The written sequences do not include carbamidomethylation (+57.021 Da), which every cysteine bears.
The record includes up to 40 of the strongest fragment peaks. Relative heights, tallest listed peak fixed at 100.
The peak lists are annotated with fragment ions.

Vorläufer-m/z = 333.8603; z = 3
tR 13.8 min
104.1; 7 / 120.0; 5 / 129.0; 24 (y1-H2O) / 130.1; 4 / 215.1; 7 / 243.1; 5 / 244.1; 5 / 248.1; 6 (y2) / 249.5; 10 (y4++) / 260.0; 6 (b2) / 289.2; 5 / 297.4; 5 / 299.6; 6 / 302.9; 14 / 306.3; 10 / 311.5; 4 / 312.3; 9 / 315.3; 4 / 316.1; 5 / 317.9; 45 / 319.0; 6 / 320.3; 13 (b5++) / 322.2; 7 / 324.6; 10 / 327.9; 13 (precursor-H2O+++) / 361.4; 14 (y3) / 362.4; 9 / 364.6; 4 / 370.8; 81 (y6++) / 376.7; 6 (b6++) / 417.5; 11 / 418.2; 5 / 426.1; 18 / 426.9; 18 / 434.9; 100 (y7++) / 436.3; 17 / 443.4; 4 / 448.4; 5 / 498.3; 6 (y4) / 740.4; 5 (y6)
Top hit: MKLEHITK 99%
Calculated mass: 998.5583 Da | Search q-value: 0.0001 | From protein: ABC transporter ATP-binding protein (NWMN_1867, A0A0H3K9G3) | Residues: 1-8 | Species: Staphylococcus aureus | Precursor neutral mass: 998.559 Da

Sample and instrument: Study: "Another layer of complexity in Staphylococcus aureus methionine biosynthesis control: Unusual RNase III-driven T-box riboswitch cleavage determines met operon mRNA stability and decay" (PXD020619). The sample comes from Staphylococcus aureus subsp. aureus str. Newman. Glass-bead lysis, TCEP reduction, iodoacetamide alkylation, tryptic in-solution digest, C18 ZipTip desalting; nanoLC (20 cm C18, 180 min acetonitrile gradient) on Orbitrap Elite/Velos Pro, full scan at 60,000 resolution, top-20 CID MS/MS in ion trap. Sample conditions: strain: Newman; material: cells; medium: chemically defined medium without methionine; treatment: methionine addition after methionine deprivation; dose: 10 mM methionine; time: 240 min after methionine addition; method: Orbitrap Elite, label-free. Digestion protease: trypsin. The fragmentation method was CID. Fragment m/z values are accurate only to about 0.5.